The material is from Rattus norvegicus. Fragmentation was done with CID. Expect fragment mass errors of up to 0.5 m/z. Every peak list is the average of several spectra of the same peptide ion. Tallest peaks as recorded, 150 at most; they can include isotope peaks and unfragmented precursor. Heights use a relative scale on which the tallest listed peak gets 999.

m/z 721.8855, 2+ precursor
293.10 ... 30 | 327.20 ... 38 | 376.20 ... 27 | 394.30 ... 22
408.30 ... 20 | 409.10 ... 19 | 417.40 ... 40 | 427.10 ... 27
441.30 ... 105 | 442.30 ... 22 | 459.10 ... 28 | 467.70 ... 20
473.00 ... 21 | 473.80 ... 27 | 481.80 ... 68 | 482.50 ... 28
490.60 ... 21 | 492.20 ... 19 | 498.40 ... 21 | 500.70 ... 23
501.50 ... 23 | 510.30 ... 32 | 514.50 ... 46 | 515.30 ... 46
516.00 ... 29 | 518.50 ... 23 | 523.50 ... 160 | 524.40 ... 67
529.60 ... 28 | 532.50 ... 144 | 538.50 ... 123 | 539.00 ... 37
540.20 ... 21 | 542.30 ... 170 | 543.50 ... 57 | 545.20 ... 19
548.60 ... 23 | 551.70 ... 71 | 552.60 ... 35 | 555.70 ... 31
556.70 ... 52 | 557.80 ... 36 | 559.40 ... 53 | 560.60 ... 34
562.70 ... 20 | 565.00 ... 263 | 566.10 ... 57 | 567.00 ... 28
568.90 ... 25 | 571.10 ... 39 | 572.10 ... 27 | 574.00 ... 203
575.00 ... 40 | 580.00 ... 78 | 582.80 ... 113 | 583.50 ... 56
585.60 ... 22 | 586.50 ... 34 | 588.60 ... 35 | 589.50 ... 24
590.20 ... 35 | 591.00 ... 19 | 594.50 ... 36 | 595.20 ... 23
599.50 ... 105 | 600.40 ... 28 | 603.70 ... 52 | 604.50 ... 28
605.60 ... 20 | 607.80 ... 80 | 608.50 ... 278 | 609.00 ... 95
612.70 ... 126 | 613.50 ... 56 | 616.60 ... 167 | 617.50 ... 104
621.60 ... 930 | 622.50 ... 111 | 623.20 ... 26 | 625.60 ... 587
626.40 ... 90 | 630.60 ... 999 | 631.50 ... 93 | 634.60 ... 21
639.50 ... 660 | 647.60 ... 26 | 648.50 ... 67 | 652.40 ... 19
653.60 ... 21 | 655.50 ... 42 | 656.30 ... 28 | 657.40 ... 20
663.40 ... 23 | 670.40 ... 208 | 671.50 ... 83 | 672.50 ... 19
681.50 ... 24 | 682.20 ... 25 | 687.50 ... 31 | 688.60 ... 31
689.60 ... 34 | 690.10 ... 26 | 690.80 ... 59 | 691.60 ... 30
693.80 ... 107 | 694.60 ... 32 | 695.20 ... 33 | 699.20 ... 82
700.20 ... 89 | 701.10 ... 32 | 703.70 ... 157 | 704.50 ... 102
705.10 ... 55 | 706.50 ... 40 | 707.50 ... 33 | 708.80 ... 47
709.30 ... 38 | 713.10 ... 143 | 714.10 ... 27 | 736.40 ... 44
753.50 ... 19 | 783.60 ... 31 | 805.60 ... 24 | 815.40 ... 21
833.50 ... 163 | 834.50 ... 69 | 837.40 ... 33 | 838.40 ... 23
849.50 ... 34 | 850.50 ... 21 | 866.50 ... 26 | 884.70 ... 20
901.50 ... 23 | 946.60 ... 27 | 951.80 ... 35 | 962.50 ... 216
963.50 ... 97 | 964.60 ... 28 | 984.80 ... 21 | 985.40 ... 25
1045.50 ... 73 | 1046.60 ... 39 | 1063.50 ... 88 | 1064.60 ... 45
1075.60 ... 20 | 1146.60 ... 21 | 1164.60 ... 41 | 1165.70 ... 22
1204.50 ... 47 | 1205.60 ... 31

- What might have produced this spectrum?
  RGINTKYETTIF, near certain

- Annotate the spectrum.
  b3 (327.20) | b4 (441.30) | b4 M+1 (442.30) | b9++ (532.50) | b5 (542.30) | b10++ (582.80) | b11++ (639.50) | b6-H2O (652.40) | b6 (670.40) | b6 M+1 (671.50) | prec-H2O++ (713.10) | b7 (833.50) | b7 M+1 (834.50) | y7 (901.50) | b8 (962.50) | b8 M+1 (963.50) | b9-H2O (1045.50) | b9 (1063.50) | b9 M+1 (1064.60) | b10-H2O (1146.60) | b10 (1164.60) | b10 M+1 (1165.70)